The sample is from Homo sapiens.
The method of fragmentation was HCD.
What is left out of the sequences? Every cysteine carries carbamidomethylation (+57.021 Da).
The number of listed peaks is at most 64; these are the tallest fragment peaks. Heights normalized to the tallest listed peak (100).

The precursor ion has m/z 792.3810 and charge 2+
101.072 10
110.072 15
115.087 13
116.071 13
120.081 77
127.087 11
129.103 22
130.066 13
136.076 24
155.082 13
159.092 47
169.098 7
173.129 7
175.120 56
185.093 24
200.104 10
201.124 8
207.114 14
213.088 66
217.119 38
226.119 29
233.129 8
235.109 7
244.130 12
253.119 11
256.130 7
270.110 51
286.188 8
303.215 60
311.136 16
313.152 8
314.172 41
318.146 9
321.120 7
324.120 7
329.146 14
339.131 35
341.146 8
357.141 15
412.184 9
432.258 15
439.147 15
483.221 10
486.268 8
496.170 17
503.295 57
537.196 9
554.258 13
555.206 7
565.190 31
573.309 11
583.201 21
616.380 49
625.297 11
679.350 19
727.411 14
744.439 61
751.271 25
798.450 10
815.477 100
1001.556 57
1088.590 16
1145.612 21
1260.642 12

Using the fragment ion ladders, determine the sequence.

The neutral mass is 1582.747 Da for the 2+ precursor at m/z 792.3810.

The y series goes from the C-terminus, and its starting value is water plus a proton (19.018):
y1 175.120: +156.102 = R
y2 303.215: +128.095 = K
y3 432.258: +129.043 = E
y4 503.295: +71.037 = A
y5 616.380: +113.085 = L/I
y6 744.439: +128.059 = Q
y7 815.477: +71.038 = A
y8 1001.556: +186.079 = W
y9 1088.590: +87.034 = S
y10 1145.612: +57.022 = G
y11 1260.642: +115.030 = D
Beyond the last y ion, up to the whole peptide (MH+): 323.11 = possibly C(+57.02) + Y (order not shown)

b ions in order from the N-terminus, measured from a proton (1.007):
b(n) 324.120: +323.113 = possibly C(+57.02) + Y (order not shown)
b(n) 439.147: +115.027 = D
b(n) 496.170: +57.023 = G
b(n) 583.201: +87.031 = S

Result: [323.113 Da]DGSWAQLAEKR, incomplete where a mass is shown. Read L as L or I.

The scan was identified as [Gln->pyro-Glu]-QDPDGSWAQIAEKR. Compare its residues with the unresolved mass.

323.113 Da is [Gln->pyro-Glu]-QDP, whose residues add up to 323.112.
Calculated mass 1582.738 Da; observed 1582.747 Da.

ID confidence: 99%
Interpreted peaks: 101.072 imm. Q; 159.092 imm. W; 175.120 y1; 185.093 DP-CO internal; 200.104 AQ internal; 213.088 DP internal; 270.110 PDG internal; 286.188 y2-NH3; 303.215 y2; 314.172 IAE internal; 324.120 b3; 357.141 PDGS internal; 432.258 y3; 439.147 b4; 486.268 y4-NH3; 496.170 b5; 503.295 y4; 555.206 a6; 565.190 b6-H2O; 573.309 y10++; 583.201 b6; 616.380 y5; 679.350 y12++; 727.411 y6-NH3; 744.439 y6; 751.271 b7-H2O; 798.450 y7-NH3; 815.477 y7; 1001.556 y8; 1088.590 y9; 1145.612 y10; 1260.642 y11